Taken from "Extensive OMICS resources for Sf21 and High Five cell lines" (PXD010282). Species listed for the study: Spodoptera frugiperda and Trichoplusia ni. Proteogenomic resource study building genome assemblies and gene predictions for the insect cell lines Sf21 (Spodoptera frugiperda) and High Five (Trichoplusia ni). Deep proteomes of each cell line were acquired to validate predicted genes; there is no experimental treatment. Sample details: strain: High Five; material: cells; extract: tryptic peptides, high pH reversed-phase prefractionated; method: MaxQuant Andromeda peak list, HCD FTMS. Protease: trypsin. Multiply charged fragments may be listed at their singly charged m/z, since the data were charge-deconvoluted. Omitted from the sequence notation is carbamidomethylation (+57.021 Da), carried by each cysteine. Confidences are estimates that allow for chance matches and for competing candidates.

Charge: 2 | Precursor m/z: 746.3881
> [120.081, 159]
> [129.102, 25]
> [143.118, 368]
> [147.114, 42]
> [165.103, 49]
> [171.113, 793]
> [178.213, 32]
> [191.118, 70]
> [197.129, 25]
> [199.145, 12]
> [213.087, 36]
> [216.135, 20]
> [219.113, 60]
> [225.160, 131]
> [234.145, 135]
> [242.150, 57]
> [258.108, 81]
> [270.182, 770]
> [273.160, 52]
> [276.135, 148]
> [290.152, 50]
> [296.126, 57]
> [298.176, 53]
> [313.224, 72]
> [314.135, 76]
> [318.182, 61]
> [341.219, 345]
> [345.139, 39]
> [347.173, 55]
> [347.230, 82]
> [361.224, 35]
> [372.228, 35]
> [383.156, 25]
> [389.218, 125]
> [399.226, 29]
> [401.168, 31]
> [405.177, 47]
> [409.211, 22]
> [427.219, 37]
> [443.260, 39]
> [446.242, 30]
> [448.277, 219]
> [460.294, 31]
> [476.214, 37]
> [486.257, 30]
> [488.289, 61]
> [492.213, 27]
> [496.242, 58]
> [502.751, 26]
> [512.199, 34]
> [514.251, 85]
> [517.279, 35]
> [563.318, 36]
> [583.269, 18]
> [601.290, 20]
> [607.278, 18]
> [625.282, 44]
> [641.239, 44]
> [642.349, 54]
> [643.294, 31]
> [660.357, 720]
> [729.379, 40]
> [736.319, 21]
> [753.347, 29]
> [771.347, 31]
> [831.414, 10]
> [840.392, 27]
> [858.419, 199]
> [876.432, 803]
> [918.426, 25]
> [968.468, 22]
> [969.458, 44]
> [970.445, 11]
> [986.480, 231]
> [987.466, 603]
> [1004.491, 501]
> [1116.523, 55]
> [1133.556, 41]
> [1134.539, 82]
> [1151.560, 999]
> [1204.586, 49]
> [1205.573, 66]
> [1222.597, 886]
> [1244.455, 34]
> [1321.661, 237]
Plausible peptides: {"AVVAFQESPDTLSK": "almost certain, 99%"}
Mods: none
Calculated monoisotopic mass: 1490.7617 Da
Backbone bonds with an ion: 10 of 13
Species: Trichoplusia ni
Measured neutral mass: 1490.762 Da
Residues whose order the peaks leave open: A1-V2, E7-S8, P9-D10
Peak identities:
m/z 147.114: y1
m/z 234.145: y2
m/z 347.230: y3
m/z 448.277: y4
m/z 660.357: y6
m/z 876.432: y8
m/z 1004.491: y9
m/z 502.751: y9 2+
m/z 1151.560: y10
m/z 1222.597: y11
m/z 1321.661: y12
m/z 171.113: b2
m/z 270.182: b3
m/z 341.219: b4
m/z 488.289: b5
m/z 129.102: y1-H2O
m/z 216.135: y2-H2O
m/z 642.349: y6-H2O
m/z 729.379: y7-H2O
m/z 858.419: y8-H2O
m/z 986.480: y9-H2O
m/z 987.466: y9-NH3
m/z 1133.556: y10-H2O
m/z 1134.539: y10-NH3
m/z 1204.586: y11-H2O
m/z 1205.573: y11-NH3
m/z 143.118: a2
m/z 313.224: a4
m/z 460.294: a5
m/z 191.118: int AF-CO
m/z 199.145: int VV
m/z 213.087: int PD
m/z 219.113: int AF
m/z 258.108: int QE
m/z 276.135: int FQ
m/z 296.126: int ESP-H2O
m/z 314.135: int ESP
m/z 318.182: int VAF
m/z 345.139: int QES
m/z 347.173: int AFQ
m/z 401.168: int SPDT
m/z 405.177: int FQE
m/z 427.219: int PDTL
m/z 446.242: int VAFQ
m/z 476.214: int AFQE
m/z 492.213: int FQES
m/z 514.251: int PDTLS
m/z 120.081: Imm-F